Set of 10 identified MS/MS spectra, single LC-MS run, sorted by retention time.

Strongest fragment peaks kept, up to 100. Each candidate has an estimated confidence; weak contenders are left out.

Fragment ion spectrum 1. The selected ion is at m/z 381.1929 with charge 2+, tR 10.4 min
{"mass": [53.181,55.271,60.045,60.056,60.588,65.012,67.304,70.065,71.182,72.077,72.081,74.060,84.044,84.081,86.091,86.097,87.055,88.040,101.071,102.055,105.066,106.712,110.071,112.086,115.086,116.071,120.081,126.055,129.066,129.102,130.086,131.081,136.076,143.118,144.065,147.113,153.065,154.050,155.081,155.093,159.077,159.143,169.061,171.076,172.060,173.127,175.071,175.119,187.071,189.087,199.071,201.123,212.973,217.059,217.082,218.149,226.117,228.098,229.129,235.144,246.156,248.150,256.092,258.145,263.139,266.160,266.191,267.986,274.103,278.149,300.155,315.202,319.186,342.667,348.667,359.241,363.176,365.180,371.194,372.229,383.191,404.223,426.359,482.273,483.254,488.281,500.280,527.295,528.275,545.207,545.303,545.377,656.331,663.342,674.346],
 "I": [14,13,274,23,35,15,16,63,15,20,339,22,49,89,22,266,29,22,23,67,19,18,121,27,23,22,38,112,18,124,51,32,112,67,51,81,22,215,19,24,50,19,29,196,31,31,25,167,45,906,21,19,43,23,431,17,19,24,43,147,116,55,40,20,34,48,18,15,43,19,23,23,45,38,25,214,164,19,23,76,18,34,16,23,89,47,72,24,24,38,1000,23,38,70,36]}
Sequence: SEGEIAR
Certainty: secure
Close rivals: none
Modified residues: none | Chemical formula: C30H52N10O13 | Matched intensity: 53% | From protein: Rab GDP dissociation inhibitor beta (GDI2, P50397)
Ion assignments: 175.119 y1 | 246.156 y2 | 359.241 y3 | 488.281 y4 | 545.303 y5 | 674.346 y6 | 217.082 b2 | 274.103 b3 | 229.129 y2-NH3 | 527.295 y5-H2O | 528.275 y5-NH3 | 656.331 y6-H2O | 199.071 b2-H2O | 256.092 b3-H2O | 60.045 a1 | 189.087 a2 | 159.077 int(EG-CO) | 169.061 int(EG-H2O) | 187.071 int(EG) | 300.155 int(GEI) | 371.194 int(GEIA) | 84.044 immonium E-H2O | 86.097 immonium L/I | 102.055 immonium E | 112.086 immonium R-NH3

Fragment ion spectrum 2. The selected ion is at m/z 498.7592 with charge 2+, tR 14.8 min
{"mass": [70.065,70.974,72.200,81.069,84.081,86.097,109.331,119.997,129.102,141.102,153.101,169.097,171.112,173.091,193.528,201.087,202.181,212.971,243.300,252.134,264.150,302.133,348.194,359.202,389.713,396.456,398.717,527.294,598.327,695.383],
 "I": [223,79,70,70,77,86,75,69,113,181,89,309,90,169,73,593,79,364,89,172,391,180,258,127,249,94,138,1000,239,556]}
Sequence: AETPAPAPSR
Certainty: secure
Close rivals: none
Modified residues: none | Chemical formula: C42H69N13O15 | Matched intensity: 73% | From protein: Small ribosomal subunit protein uS11m (MRPS11, P82911)
Ion assignments: 359.202 y3 | 527.294 y5 | 264.150 y5 2+ | 598.327 y6 | 695.383 y7 | 348.194 y7 2+ | 398.717 y8 2+ | 201.087 b2 | 302.133 b3 | 389.713 y8-H2O 2+ | 173.091 a2 | 141.102 int(PA-CO) | 169.097 int(PA) | 70.065 immonium P

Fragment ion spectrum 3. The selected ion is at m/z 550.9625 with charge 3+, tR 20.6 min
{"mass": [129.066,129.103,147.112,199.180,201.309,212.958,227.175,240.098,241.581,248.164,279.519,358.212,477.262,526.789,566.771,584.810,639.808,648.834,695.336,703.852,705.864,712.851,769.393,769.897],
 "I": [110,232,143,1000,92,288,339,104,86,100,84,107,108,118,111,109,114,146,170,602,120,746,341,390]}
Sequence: IIEQDGDKFKTQTK
Certainty: probable
Close rivals: none
Modified residues: none | Chemical formula: C72H119N19O25 | Matched intensity: 72% | From protein: RBP2 protein (RBP2, A7MBG1)
Ion assignments: 147.112 y1 | 477.262 y4 | 526.789 y9 2+ | 712.851 y12 2+ | 769.393 y13 2+ | 227.175 b2 | 129.103 y1-H2O | 358.212 y3-H2O | 703.852 y12-H2O 2+ | 199.180 a2 | 769.897 y13 2+ isotope

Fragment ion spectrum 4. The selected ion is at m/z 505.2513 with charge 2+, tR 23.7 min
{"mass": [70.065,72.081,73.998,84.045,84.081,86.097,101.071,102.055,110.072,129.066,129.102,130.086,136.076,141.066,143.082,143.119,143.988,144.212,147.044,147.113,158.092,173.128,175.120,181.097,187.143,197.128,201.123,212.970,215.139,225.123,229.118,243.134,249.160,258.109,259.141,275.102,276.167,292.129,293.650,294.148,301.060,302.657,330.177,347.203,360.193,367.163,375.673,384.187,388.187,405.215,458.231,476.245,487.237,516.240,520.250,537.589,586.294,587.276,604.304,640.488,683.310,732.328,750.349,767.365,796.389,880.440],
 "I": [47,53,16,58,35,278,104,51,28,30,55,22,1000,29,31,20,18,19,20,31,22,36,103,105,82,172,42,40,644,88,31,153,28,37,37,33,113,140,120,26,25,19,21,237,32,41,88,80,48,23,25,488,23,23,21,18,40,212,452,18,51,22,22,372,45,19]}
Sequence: ELYQEATR
Certainty: secure
Close rivals: none
Modified residues: none | Chemical formula: C43H68N12O16 | Matched intensity: 79% | From protein: Carboxypeptidase (SCPEP1, Q2NKZ9)
Ion assignments: 175.120 y1 | 276.167 y2 | 347.203 y3 | 476.245 y4 | 604.304 y5 | 302.657 y5 2+ | 767.365 y6 | 384.187 y6 2+ | 243.134 b2 | 158.092 y1-NH3 | 259.141 y2-NH3 | 330.177 y3-NH3 | 458.231 y4-H2O | 586.294 y5-H2O | 587.276 y5-NH3 | 293.650 y5-H2O 2+ | 375.673 y6-NH3 2+ | 225.123 b2-H2O | 388.187 b3-H2O | 516.240 b4-H2O | 102.055 a1 | 215.139 a2 | 258.109 int(QE) | 292.129 int(YQ) | 405.215 int(LYQ) | 84.045 immonium E-H2O | 86.097 immonium L/I | 101.071 immonium Q | 136.076 immonium Y

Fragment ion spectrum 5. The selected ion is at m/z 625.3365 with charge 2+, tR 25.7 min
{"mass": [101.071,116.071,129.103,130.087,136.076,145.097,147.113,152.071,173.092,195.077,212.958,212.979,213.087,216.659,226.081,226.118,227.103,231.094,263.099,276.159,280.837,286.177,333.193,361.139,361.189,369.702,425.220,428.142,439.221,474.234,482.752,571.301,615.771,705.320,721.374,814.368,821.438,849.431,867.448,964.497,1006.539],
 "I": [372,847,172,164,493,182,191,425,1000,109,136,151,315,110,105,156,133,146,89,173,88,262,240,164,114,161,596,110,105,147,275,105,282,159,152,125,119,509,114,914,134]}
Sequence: TALPGARPNGAQP
Certainty: probable
Close rivals: none
Modified residues: none | Chemical formula: C53H88N18O17 | Matched intensity: 44% | From protein: Receptor for retinol uptake STRA6 (STRA6, Q0V8E7)
Ion assignments: 116.071 y1 | 867.448 y9 | 964.497 y10 | 482.752 y10 2+ | 173.092 b2 | 286.177 b3 | 1006.539 b11 | 226.118 y2-H2O | 227.103 y2-NH3 | 474.234 y10-NH3 2+ | 145.097 a2 | 101.071 immonium Q

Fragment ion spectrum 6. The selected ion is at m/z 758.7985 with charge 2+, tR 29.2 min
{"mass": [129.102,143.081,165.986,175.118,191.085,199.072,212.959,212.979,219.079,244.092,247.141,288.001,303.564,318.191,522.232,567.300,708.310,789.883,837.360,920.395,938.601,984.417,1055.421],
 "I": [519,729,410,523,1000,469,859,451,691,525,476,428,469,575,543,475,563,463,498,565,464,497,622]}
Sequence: SMNEAM[Oxidation]EWM[Oxidation]NNK
Certainty: probable
Close rivals: none
Modified residues: oxidation on M6 and oxidation on M9 | Chemical formula: C60H93N17O23S3 | Matched intensity: 39% | From protein: Heat shock 70 kDa protein 4 (HSPA4, E1BBY7)
Ion assignments: 522.232 y4 | 708.310 y5 | 837.360 y6 | 1055.421 y8 | 219.079 b2 | 129.102 y1-H2O | 920.395 y7-CH4SO | 191.085 a2

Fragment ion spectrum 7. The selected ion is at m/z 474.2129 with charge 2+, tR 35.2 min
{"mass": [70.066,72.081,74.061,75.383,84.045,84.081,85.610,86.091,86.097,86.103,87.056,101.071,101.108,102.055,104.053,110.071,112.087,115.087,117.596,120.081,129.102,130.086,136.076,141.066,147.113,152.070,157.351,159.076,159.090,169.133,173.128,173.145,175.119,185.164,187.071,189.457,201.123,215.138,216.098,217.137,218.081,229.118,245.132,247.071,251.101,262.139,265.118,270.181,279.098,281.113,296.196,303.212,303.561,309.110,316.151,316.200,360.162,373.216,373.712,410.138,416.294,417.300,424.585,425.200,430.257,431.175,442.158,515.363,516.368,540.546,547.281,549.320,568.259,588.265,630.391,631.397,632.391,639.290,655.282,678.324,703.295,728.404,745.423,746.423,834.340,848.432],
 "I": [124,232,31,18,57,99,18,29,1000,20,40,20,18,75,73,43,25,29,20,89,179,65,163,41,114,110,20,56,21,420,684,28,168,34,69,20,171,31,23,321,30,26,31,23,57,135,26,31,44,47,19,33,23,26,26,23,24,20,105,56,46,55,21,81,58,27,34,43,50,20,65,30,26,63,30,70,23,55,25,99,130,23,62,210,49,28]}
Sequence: LMDYYDK
Certainty: secure
Close rivals: none
Modified residues: none | Chemical formula: C43H62N8O14S | Matched intensity: 38% | From protein: Malonate--CoA ligase ACSF3, mitochondrial (ACSF3, Q58DN7)
Ion assignments: 147.113 y1 | 262.139 y2 | 425.200 y3 | 588.265 y4 | 703.295 y5 | 834.340 y6 | 245.132 b2 | 360.162 b3 | 129.102 y1-H2O | 130.086 y1-NH3 | 217.137 a2 | 410.138 int(MDY) | 442.158 int(DYY) | 84.081 immonium K-NH3 | 86.097 immonium L/I | 101.108 immonium K | 104.053 immonium M | 136.076 immonium Y
Another precursor seems to contribute: SLDDVIKR [z=2] - 175.119 y1 | 201.123 b2 | 303.212 y2 | 316.151 b3 | 431.175 b4 | 515.363 y4 | 630.391 y5 | 745.423 y6

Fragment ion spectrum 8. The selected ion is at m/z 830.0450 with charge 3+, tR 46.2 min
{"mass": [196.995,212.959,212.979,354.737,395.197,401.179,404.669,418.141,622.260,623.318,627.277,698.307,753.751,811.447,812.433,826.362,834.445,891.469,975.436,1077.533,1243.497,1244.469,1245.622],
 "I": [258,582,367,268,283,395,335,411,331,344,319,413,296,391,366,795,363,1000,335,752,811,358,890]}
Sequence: REDPEAQC[Propionamide]QDPAGEGPGFLTGSR
Certainty: probable
Close rivals: none
Modified residues: propionamide on C8 | Chemical formula: C102H158N32O39S | Matched intensity: 64% | From protein: Rab11 family-interacting protein 5 (RAB11FIP5, E1BNE5)
Ion assignments: 834.445 y8 | 891.469 y9 | 1077.533 y11 | 1245.622 y13 | 623.318 y13 2+ | 401.179 b3 | 627.277 b5 | 698.307 b6 | 826.362 b7 | 1243.497 b10 | 622.260 b10 2+ | 418.141 int(C[Propionamide]QD)

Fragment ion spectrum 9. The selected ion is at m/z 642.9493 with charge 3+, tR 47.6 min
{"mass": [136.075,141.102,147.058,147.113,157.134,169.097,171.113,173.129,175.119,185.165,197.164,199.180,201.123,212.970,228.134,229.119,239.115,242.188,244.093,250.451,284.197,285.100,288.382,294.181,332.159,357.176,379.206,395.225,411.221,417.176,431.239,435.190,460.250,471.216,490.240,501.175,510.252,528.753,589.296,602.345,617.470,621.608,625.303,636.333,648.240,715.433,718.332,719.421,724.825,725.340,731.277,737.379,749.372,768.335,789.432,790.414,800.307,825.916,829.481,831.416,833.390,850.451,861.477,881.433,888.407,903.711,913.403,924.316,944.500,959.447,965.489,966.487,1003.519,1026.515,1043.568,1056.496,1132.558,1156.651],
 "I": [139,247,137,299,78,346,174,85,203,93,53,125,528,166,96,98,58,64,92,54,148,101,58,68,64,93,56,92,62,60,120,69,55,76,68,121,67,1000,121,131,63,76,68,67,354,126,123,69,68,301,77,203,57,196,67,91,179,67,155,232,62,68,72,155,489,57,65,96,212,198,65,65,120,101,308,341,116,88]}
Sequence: HM[Oxidation]SEFM[Oxidation]EC[Propionamide]NLNELVK
Certainty: probable
Close rivals: none
Modified residues: oxidation on M2, oxidation on M6 and propionamide on C8 | Chemical formula: C80H127N21O28S3 | Matched intensity: 15% | From protein: Proteasome subunit alpha type-1 (PSMA1, Q3T0X5)
Ion assignments: 147.113 y1 | 602.345 y5 | 715.433 y6 | 829.481 y7 | 1003.519 y8 | 1132.558 y9 | 285.100 b2 | 501.175 b4 | 648.240 b5 | 924.316 b7 | 731.277 b6-CH4SO
Another precursor seems to contribute: DIPAYSQDTFK [z=2] - 229.119 b2 | 294.181 y2 | 395.225 y3 | 510.252 y4 | 725.340 y6 | 888.407 y7 | 959.447 y8 | 1056.496 y9

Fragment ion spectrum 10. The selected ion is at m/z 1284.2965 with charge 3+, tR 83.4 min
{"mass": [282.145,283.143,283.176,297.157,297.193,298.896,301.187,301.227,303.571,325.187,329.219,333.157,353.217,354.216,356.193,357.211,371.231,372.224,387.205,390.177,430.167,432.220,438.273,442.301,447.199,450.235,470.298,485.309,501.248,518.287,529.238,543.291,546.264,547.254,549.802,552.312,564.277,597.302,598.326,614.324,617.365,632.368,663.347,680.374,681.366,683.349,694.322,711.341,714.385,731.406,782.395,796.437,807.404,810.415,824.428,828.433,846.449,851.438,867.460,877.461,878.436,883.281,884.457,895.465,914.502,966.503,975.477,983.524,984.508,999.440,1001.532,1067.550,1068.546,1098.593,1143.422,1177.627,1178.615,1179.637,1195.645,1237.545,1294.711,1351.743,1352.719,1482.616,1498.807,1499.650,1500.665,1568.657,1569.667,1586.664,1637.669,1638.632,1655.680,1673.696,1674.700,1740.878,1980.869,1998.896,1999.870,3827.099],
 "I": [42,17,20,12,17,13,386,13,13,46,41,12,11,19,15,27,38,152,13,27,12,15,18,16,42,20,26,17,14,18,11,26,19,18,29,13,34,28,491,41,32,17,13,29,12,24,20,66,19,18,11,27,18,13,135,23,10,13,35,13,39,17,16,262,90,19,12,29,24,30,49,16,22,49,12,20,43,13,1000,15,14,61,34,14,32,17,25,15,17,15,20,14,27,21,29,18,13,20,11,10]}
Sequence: VSGILFNDEM[Oxidation]DDFSSPNIINQFGVPPSPANFIAPGK
Certainty: secure
Close rivals: none
Modified residues: oxidation on M10 | Chemical formula: C174H260N42O55S | Matched intensity: 73% | From protein: Glutathione hydrolase (GGT1, G3N2D8)
Ion assignments: 301.187 y3 | 372.224 y4 | 485.309 y5 | 632.368 y6 | 914.502 y9 | 1001.532 y10 | 1098.593 y11 | 549.802 y11 2+ | 1195.645 y12 | 598.326 y12 2+ | 1294.711 y13 | 1351.743 y14 | 1498.807 y15 | 1740.878 y17 | 357.211 b4 | 470.298 b5 | 617.365 b6 | 731.406 b7 | 846.449 b8 | 975.477 b9 | 1237.545 b11 | 1499.650 b13 | 1586.664 b14 | 1673.696 b15 | 283.176 y3-H2O | 354.216 y4-H2O | 983.524 y10-H2O | 984.508 y10-NH3 | 1177.627 y12-H2O | 1178.615 y12-NH3 | 714.385 b7-NH3 | 828.433 b8-H2O | 1482.616 b13-NH3 | 1568.657 b14-H2O | 1655.680 b15-H2O | 1980.869 b18-NH3 | 329.219 a4 | 442.301 a5 | 282.145 int(PPS) | 325.187 int(PNI) | 333.157 int(QFG) | 356.193 int(INQ) | 371.231 int(SGIL) | 390.177 int(NQF) | 432.220 int(QFGV) | 438.273 int(PNII) | 447.199 int(NQFG) | 450.235 int(PPSPA) | 543.291 int(PANFI) | 552.312 int(PNIIN) | 564.277 int(PPSPAN) | 680.374 int(PNIINQ) | 1500.665 b13 isotope | 1569.667 b14-H2O isotope | 1674.700 b15 isotope

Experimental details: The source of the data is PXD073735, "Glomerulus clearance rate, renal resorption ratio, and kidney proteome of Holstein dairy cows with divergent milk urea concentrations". The material is from Bos taurus. The study asks why Holstein dairy cows with high milk urea concentrations have lower renal clearance of urea, uric acid and creatinine. It compares renal clearance and the kidney cortex and medulla proteome of 9 high-milk-urea cows with 9 low-milk-urea cows kept on the same diet. Sample conditions: strain: German Holstein; material: kidney cortex and medulla; medium: total mixed ration, 15% crude protein. Enzyme: trypsin. Acquisition was done on Q Exactive HF.